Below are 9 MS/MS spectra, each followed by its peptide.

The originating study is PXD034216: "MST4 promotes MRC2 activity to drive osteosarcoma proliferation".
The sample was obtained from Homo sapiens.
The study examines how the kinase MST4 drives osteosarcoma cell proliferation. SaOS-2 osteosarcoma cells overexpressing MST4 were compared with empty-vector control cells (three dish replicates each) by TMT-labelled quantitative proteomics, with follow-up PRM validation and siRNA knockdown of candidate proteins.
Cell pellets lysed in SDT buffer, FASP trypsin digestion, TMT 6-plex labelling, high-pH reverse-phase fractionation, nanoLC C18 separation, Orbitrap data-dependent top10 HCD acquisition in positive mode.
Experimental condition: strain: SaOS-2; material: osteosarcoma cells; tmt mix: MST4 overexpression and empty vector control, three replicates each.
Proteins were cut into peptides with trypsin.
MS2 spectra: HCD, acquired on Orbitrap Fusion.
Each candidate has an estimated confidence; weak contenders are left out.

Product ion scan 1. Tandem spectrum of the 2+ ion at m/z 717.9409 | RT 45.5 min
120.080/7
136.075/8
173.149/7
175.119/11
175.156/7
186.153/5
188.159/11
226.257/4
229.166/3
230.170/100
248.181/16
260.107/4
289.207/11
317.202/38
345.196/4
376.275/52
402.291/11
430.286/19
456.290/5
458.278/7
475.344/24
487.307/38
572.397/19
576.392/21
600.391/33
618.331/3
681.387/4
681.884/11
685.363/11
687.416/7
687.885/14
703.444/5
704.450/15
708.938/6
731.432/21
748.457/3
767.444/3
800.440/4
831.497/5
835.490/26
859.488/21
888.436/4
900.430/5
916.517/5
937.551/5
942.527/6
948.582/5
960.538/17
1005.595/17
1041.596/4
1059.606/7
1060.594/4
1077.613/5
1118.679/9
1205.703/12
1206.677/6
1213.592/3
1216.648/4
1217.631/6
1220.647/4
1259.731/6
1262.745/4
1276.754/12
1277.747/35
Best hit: [TMT6plex]-SLGIMQTVK[TMT6plex], probability 0.99
Monoisotopic mass: 1433.8682 Da
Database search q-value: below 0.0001
Neutral mass: 1433.867 Da
Marked peaks: 376.28 (y1 +K[TMT6plex]) | 475.34 (y2 +V) | 576.39 (y3 +T) | 704.45 (y4 +Q) | 835.49 (y5 +M) | 948.58 (y6 +I) | 1005.60 (y7 +G) | 1118.68 (y8 +L) | 317.20 (b1 +[TMT6plex]-S) | 430.29 (b2 +L) | 487.31 (b3 +G) | 600.39 (b4 +I) | 731.43 (b5 +M) | 859.49 (b6 +Q) | 960.54 (b7 +T) | 1059.61 (b8 +V) | 687.42 (y4-NH3) | 942.53 (b7-H2O) | 1041.60 (b8-H2O) | 289.21 (a1) | 402.29 (a2) | 572.40 (a4) | 831.50 (a6) | 708.94 (precursor-H2O++) | 260.11 (internal MQ) | 230.17 (whole tag)

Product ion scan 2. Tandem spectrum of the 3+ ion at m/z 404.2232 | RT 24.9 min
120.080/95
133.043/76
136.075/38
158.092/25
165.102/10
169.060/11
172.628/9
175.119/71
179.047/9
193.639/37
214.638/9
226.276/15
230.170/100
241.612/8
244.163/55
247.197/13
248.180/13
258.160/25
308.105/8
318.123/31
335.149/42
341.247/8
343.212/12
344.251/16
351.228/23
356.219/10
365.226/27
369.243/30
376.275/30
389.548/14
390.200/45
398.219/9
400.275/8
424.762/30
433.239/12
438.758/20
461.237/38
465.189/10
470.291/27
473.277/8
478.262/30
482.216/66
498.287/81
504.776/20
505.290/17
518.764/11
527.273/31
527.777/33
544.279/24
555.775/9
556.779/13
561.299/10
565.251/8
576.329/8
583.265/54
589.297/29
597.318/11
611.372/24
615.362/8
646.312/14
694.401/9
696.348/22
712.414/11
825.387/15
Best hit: [TMT6plex]-RELTFC[Carbamidomethyl]R, probability 0.99
Monoisotopic mass: 1209.6491 Da
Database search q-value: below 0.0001
Neutral mass: 1209.648 Da
Marked peaks: 175.12 (y1 +R) | 335.15 (y2 +C[Carbamidomethyl]) | 482.22 (y3 +F) | 241.61 (y3++) | 583.27 (y4 +T) | 696.35 (y5 +L) | 825.39 (y6 +E) | 193.64 (b1++ +[TMT6plex]-R) | 258.16 (b2++ +E) | 365.23 (b4++ +LT) | 438.76 (b5++ +F) | 158.09 (y1-NH3) | 318.12 (y2-NH3) | 465.19 (y3-NH3) | 565.25 (y4-H2O) | 498.29 (b2-NH3) | 611.37 (b3-NH3) | 712.41 (b4-NH3) | 356.22 (b4-H2O++) | 398.22 (precursor-H2O+++) | 308.11 (internal FC[Carbamidomethyl]) | 120.08 (immonium F) | 133.04 (immonium C(cam)) | 230.17 (whole tag)

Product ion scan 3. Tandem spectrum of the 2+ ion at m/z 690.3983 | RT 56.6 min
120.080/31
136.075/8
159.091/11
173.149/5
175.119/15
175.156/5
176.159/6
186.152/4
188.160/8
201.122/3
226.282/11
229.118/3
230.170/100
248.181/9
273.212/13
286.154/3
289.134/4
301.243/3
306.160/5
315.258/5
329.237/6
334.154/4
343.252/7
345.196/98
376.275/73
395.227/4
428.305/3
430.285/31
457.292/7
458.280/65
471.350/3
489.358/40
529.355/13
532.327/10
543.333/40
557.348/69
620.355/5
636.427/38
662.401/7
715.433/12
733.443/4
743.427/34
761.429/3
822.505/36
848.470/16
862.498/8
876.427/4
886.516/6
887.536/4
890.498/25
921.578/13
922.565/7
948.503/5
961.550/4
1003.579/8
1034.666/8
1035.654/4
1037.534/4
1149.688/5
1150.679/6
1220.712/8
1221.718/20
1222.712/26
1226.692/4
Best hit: [TMT6plex]-LNYLDILMR, probability 0.90
Monoisotopic mass: 1378.7845 Da
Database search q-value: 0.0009
Neutral mass: 1378.782 Da
Marked peaks: 175.12 (y1 +R) | 306.16 (y2 +M) | 532.33 (y4 +IL) | 1037.53 (y8) | 343.25 (b1 +[TMT6plex]-L) | 457.29 (b2 +N) | 620.36 (b3 +Y) | 733.44 (b4 +L) | 848.47 (b5 +D) | 961.55 (b6 +I) | 289.13 (y2-NH3) | 715.43 (b4-H2O) | 315.26 (a1) | 136.08 (immonium Y) | 230.17 (whole tag)

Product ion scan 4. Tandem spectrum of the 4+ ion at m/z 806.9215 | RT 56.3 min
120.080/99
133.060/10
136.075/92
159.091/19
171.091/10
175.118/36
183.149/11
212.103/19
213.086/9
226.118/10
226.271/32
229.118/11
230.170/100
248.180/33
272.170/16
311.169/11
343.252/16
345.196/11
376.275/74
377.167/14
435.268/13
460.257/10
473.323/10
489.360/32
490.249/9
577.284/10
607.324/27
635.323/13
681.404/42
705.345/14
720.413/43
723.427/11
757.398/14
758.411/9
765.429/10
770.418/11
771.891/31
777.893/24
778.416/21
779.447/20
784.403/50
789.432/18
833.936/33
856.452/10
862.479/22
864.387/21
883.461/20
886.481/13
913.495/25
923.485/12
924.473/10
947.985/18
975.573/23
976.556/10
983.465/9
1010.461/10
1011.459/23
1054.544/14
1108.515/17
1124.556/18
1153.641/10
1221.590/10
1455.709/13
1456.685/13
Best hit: [TMT6plex]-AVYLGELPHDQDVVEYIMNQPNVVPR, probability 0.90
Monoisotopic mass: 3223.6539 Da
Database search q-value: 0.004
Neutral mass: 3223.657 Da
Marked peaks: 175.12 (y1 +R) | 272.17 (y2 +P) | 681.40 (y6) | 1054.54 (y9 +MNQ) | 862.48 (b6) | 975.57 (b7 +L) | 784.40 (b12++) | 833.94 (b13++ +V) | 883.46 (b14++ +V) | 947.99 (b15++ +E) | 311.17 (internal PNV) | 136.08 (immonium Y) | 230.17 (whole tag)

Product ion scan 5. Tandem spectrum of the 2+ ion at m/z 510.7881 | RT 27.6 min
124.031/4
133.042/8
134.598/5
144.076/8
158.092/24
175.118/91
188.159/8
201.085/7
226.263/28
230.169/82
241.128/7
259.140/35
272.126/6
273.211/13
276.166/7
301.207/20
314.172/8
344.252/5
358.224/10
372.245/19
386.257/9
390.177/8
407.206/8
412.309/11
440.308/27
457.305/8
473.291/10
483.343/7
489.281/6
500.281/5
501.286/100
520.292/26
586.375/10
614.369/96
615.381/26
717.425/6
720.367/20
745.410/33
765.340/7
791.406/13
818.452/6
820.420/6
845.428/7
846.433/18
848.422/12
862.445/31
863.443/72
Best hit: [TMT6plex]-AAELMTR, probability 0.99
Monoisotopic mass: 1019.5637 Da
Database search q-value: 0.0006
Neutral mass: 1019.562 Da
Marked peaks: 175.12 (y1 +R) | 276.17 (y2 +T) | 407.21 (y3 +M) | 520.29 (y4 +L) | 720.37 (y6 +AE) | 301.21 (b1 +[TMT6plex]-A) | 372.25 (b2 +A) | 501.29 (b3 +E) | 614.37 (b4 +L) | 745.41 (b5 +M) | 158.09 (y1-NH3) | 259.14 (y2-NH3) | 390.18 (y3-NH3) | 273.21 (a1) | 344.25 (a2) | 473.29 (a3) | 586.38 (a4) | 201.09 (internal AE) | 314.17 (internal AEL) | 230.17 (whole tag)

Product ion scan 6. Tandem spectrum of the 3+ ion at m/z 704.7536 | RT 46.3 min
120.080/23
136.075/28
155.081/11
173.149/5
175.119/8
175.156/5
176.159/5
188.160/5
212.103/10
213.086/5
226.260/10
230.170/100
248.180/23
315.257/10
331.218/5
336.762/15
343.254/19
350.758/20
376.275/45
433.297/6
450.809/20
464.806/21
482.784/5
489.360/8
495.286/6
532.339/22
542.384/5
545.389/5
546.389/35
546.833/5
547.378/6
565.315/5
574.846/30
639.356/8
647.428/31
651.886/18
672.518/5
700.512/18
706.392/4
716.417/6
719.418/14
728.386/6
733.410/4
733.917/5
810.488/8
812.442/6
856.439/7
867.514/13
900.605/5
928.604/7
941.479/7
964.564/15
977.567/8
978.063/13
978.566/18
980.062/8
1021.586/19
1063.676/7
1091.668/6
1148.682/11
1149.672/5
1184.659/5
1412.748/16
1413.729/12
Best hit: [TMT6plex]-LK[TMT6plex]PMYGPGYTGLK[TMT6plex], probability 0.99
Monoisotopic mass: 2111.2422 Da
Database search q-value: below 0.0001
Neutral mass: 2111.239 Da
Marked peaks: 376.28 (y1 +K[TMT6plex]) | 489.36 (y2 +L) | 647.43 (y4 +TG) | 810.49 (y5 +Y) | 867.51 (y6 +G) | 964.56 (y7 +P) | 482.78 (y7++) | 1021.59 (y8 +G) | 1184.66 (y9 +Y) | 1412.75 (y11 +PM) | 343.25 (b1 +[TMT6plex]-L) | 700.51 (b2 +K[TMT6plex]) | 350.76 (b2++) | 928.60 (b4 +PM) | 464.81 (b4++) | 1091.67 (b5 +Y) | 1148.68 (b6 +G) | 574.85 (b6++) | 651.89 (b8++ +PG) | 733.41 (b9++ +Y) | 812.44 (b11++ +TG) | 315.26 (a1) | 672.52 (a2) | 900.61 (a4) | 1063.68 (a5) | 155.08 (internal GP) | 212.10 (internal GPG) | 136.08 (immonium Y) | 230.17 (whole tag) | 733.92 (b9++ iso1)

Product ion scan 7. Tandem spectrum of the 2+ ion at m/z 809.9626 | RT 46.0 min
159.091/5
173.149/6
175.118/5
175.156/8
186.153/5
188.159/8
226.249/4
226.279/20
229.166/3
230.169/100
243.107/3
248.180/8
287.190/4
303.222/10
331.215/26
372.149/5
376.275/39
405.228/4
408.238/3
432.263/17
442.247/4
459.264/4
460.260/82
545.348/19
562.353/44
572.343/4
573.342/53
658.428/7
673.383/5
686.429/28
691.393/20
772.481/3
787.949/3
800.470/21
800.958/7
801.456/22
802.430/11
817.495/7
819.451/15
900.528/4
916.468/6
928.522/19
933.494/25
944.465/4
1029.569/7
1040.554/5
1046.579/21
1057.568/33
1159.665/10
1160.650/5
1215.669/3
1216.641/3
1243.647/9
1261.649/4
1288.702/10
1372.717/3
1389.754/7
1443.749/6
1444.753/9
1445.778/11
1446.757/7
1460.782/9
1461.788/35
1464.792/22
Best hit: [TMT6plex]-TEILNQEWK[TMT6plex], probability 0.99
Monoisotopic mass: 1617.9132 Da
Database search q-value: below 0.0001
Neutral mass: 1617.911 Da
Marked peaks: 376.28 (y1 +K[TMT6plex]) | 562.35 (y2 +W) | 691.39 (y3 +E) | 819.45 (y4 +Q) | 933.49 (y5 +N) | 1046.58 (y6 +L) | 1159.67 (y7 +I) | 1288.70 (y8 +E) | 331.22 (b1 +[TMT6plex]-T) | 460.26 (b2 +E) | 573.34 (b3 +I) | 686.43 (b4 +L) | 800.47 (b5 +N) | 928.52 (b6 +Q) | 1057.57 (b7 +E) | 1243.65 (b8 +W) | 673.38 (y3-H2O) | 802.43 (y4-NH3) | 916.47 (y5-NH3) | 442.25 (b2-H2O) | 1040.55 (b7-NH3) | 303.22 (a1) | 432.26 (a2) | 545.35 (a3) | 658.43 (a4) | 900.53 (a6) | 1029.57 (a7) | 800.96 (precursor-H2O++) | 801.46 (precursor-NH3++) | 243.11 (internal NQ) | 372.15 (internal NQE) | 159.09 (immonium W) | 230.17 (whole tag)

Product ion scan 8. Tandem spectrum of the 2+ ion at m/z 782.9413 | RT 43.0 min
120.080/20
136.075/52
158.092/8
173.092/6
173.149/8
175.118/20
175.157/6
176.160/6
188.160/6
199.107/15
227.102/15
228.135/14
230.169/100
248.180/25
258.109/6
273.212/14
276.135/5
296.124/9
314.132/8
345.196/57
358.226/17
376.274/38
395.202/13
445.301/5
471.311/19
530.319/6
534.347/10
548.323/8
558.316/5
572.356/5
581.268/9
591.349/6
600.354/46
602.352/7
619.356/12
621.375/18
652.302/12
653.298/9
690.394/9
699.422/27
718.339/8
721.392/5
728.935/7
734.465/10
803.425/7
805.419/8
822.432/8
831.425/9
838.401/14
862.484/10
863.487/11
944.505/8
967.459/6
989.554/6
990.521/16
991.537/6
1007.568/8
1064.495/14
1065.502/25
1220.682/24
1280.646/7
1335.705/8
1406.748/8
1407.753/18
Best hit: [TMT6plex]-DGGVC[Carbamidomethyl]LLSGTK[TMT6plex], probability 0.99
Monoisotopic mass: 1563.8696 Da
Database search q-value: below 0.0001
Neutral mass: 1563.868 Da
Marked peaks: 376.27 (y1 +K[TMT6plex]) | 534.35 (y3 +GT) | 621.38 (y4 +S) | 734.47 (y5 +L) | 1007.57 (y7 +C[Carbamidomethyl]L) | 1220.68 (y10 +GGV) | 345.20 (b1 +[TMT6plex]-D) | 718.34 (b5) | 831.43 (b6 +L) | 944.51 (b7 +L) | 989.55 (y7-H2O) | 803.43 (a6) | 230.17 (whole tag)

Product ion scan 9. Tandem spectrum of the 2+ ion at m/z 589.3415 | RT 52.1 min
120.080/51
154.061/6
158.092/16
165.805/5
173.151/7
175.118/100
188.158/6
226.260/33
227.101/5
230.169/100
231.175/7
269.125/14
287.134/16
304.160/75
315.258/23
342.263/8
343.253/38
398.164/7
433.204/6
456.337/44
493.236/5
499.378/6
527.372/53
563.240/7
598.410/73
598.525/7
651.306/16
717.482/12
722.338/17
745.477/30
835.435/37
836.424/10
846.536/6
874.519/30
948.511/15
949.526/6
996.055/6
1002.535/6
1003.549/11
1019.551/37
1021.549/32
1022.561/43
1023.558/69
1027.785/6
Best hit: [TMT6plex]-LLAAFEER, probability 0.99
Monoisotopic mass: 1176.6706 Da
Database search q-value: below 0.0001
Neutral mass: 1176.668 Da
Marked peaks: 175.12 (y1 +R) | 304.16 (y2 +E) | 433.20 (y3 +E) | 651.31 (y5 +AF) | 722.34 (y6 +A) | 835.44 (y7 +L) | 343.25 (b1 +[TMT6plex]-L) | 456.34 (b2 +L) | 527.37 (b3 +A) | 598.41 (b4 +A) | 745.48 (b5 +F) | 874.52 (b6 +E) | 158.09 (y1-NH3) | 287.13 (y2-NH3) | 563.24 (y4-NH3) | 315.26 (a1) | 499.38 (a3) | 717.48 (a5) | 120.08 (immonium F) | 230.17 (whole tag) | 231.18 (whole tag iso1)